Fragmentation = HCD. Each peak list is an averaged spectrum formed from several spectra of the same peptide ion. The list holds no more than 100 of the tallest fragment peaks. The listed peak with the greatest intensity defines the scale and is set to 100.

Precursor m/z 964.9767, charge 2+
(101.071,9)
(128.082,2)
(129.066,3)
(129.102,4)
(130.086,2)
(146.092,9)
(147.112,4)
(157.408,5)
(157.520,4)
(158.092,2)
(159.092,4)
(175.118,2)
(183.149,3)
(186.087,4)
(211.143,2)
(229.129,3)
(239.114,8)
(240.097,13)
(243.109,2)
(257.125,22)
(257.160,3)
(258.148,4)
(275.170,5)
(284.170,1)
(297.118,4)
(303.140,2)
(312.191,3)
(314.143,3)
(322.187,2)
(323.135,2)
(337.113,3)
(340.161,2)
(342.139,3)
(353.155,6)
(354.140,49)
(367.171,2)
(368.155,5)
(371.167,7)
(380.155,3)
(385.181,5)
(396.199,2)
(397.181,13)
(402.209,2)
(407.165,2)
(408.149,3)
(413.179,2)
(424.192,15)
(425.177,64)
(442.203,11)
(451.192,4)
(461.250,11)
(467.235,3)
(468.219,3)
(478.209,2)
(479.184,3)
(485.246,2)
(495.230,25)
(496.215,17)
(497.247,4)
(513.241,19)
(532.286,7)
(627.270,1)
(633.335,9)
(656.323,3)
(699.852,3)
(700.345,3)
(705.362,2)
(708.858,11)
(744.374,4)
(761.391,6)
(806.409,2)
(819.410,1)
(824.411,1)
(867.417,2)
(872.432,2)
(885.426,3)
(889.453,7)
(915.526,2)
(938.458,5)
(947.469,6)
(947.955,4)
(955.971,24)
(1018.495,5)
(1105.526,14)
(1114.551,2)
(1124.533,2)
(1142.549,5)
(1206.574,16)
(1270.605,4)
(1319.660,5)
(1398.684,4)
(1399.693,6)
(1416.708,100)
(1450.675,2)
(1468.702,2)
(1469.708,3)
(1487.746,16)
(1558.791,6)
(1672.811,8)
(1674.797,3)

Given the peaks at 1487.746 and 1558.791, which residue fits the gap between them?
A difference of 71.045 is observed; it matches alanine (A), residue mass 71.037.

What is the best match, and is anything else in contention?
QQNAAPLTSEQQTAWQK (99%)

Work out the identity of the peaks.
147.112 = y1 +K; 275.170 = y2 +Q; 461.250 = y3 +W; 532.286 = y4 +A; 633.335 = y5 +T; 761.391 = y6 +Q; 889.453 = y7 +Q; 1018.495 = y8 +E; 1105.526 = y9 +S; 1206.574 = y10 +T; 1319.660 = y11 +L; 1416.708 = y12 +P; 708.858 = y12(2+); 1487.746 = y13 +A; 744.374 = y13(2+); 1558.791 = y14 +A; 257.125 = b2 +QQ; 371.167 = b3 +N; 442.203 = b4 +A; 513.241 = b5 +A; 1468.702 = b14; 129.102 = y1-H2O; 130.086 = y1-NH3; 257.160 = y2-H2O; 872.432 = y7-NH3; 1399.693 = y12-NH3; 699.852 = y12-H2O(2+); 700.345 = y12-NH3(2+); 239.114 = b2-H2O; 240.097 = b2-NH3; 353.155 = b3-H2O; 354.140 = b3-NH3; 424.192 = b4-H2O; 425.177 = b4-NH3; 495.230 = b5-H2O; 496.215 = b5-NH3; 705.362 = b7-H2O; 806.409 = b8-H2O; 101.071 = a1; 229.129 = a2; 485.246 = a5; 955.971 = precursor-H2O(2+); 158.092 = internal-NA-CO; 183.149 = internal-PL-CO; 186.087 = internal-NA; 211.143 = internal-PL; 243.109 = internal-QN; 312.191 = internal-PLT; 314.143 = internal-QNA; 385.181 = internal-QNAA; 656.323 = internal-PLTSEQ; 159.092 = W immonium; 1469.708 = b14+i